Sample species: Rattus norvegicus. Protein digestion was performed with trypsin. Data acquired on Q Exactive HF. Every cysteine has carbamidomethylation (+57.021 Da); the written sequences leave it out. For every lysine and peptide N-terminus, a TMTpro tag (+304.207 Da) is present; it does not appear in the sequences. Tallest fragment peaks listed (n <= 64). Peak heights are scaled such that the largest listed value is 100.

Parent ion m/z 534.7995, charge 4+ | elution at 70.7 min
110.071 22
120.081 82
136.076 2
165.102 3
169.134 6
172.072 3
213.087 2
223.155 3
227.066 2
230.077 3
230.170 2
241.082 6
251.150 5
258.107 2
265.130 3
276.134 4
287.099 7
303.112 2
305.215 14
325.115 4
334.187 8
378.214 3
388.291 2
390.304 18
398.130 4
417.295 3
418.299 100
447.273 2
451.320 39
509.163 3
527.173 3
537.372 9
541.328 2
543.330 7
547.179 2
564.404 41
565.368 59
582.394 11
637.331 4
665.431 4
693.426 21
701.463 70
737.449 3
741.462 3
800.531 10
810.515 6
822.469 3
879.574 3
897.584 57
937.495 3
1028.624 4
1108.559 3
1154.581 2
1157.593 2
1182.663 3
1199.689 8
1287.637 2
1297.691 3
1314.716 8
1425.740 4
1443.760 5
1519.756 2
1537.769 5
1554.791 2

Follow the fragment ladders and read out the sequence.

Precursor m/z = 534.7995, charge = 4+, neutral mass = 2135.169 Da.

y series, C-terminal end first, starting from the mass of water plus a proton (19.018):
y1 451.320: +432.302 = K(+304.21)
y2 564.404: +113.084 = L/I
y3 701.463: +137.059 = H
y4 800.531: +99.068 = V
y5 897.584: +97.053 = P
y6 1028.624: +131.040 = M
y8 1199.689: +171.065 = maybe G + N; order not shown
y9 1314.716: +115.027 = D
y10 1443.760: +129.044 = E
Intact peptide (MH+) less the final y ion: 692.42 = a stretch that the mass alone does not identify

b ions: N-terminus first, starting mass one proton (1.007):
b1 418.299: +417.292 = L/I with the terminal +304.21
b2 565.368: +147.069 = F
b3 693.426: +128.058 = Q
b4 822.469: +129.043 = E
b5 937.495: +115.026 = D
b7 1108.559: +171.064 = maybe G + N; order not shown

That gives LFQED[171.064 Da]MPVHLK; these steps do not settle the rest. Each L may be isoleucine.

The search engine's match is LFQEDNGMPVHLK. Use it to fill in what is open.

The gap of 171.064 is NG, calculated 171.064.
The whole peptide comes to 2135.169 Da, against 2135.169 measured.

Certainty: 99%
Fragment annotation: 110.07 (imm. H); 120.08 (imm. F); 172.07 (int(NG)); 223.16 (int(HL-CO)); 230.08 (int(DN)); 251.15 (int(HL)); 258.11 (int(QE)); 276.13 (int(FQ)); 287.10 (int(DNG)); 303.11 (int(NGM)); 305.22 (tag ion); 334.19 (int(PVH)); 390.30 (a1); 418.30 (b1); 447.27 (int(PVHL)); 451.32 (y1); 537.37 (a2); 543.33 (y7^2); 564.40 (y2); 565.37 (b2); 665.43 (a3); 693.43 (b3); 701.46 (y3); 800.53 (y4); 822.47 (b4); 897.58 (y5); 937.50 (b5); 1028.62 (y6); 1108.56 (b7); 1182.66 (y8-NH3); 1199.69 (y8); 1297.69 (y9-NH3); 1314.72 (y9); 1425.74 (y10-H2O); 1443.76 (y10)